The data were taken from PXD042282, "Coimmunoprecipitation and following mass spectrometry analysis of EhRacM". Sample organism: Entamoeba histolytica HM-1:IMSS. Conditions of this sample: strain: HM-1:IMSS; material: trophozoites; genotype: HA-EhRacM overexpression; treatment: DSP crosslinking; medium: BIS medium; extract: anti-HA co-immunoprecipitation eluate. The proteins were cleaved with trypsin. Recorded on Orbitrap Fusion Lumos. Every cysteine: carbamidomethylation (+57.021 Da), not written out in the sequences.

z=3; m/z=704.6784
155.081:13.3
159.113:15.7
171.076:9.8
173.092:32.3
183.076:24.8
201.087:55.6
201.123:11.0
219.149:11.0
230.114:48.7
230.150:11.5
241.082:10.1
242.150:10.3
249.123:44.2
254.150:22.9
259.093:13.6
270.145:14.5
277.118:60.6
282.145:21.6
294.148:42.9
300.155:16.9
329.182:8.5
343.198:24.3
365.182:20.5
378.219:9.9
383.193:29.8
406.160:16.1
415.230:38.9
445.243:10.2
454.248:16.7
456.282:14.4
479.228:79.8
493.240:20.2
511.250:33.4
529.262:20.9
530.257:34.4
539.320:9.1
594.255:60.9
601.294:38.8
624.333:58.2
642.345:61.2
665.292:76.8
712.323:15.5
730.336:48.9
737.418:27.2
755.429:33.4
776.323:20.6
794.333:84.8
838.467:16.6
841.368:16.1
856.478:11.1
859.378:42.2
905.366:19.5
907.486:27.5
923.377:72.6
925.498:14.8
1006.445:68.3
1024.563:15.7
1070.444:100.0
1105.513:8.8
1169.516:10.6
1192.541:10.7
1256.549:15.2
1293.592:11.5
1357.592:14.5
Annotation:
mz,ion
294.148,y2
479.228,y4
594.255,y5
665.292,y6
794.333,y7
923.377,y8
1070.444,y9
1169.516,y10
1256.549,y11
1357.592,y12
201.087,b2
300.155,b3
529.262,b5
642.345,b6
755.429,b7
856.478,b8
230.150,y2-CH4SO
277.118,y2-NH3
415.230,y4-CH4SO
530.257,y5-CH4SO
601.294,y6-CH4SO
730.336,y7-CH4SO
776.323,y7-H2O
859.378,y8-CH4SO
905.366,y8-H2O
1006.445,y9-CH4SO
1105.513,y10-CH4SO
1192.541,y11-CH4SO
1293.592,y12-CH4SO
183.076,b2-H2O
282.145,b3-H2O
383.193,b4-H2O
511.250,b5-H2O
624.333,b6-H2O
737.418,b7-H2O
838.467,b8-H2O
925.498,b9-H2O
1024.563,b10-H2O
173.092,a2
201.123,internal-VT
230.114,internal-TQ
241.082,internal-EE-H2O
242.150,internal-QL
259.093,internal-EE
329.182,internal-VTQ
343.198,internal-TQL
406.160,internal-FEE
456.282,internal-TQLL
Rank 1: EAVTQLLTSVFEEADGQM[Oxidation]K - confident, 99%
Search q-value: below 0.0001 | Protein match: Variant sh3 domain containing protein (EHI_110690, C4LUB6) | Position in protein: 68-86 | Taxon: Entamoeba histolytica | Neutral mass: 2111.013 Da | Order not fixed by the main ion series: E1-A2, T4-Q5, G16-Q17, M18-K19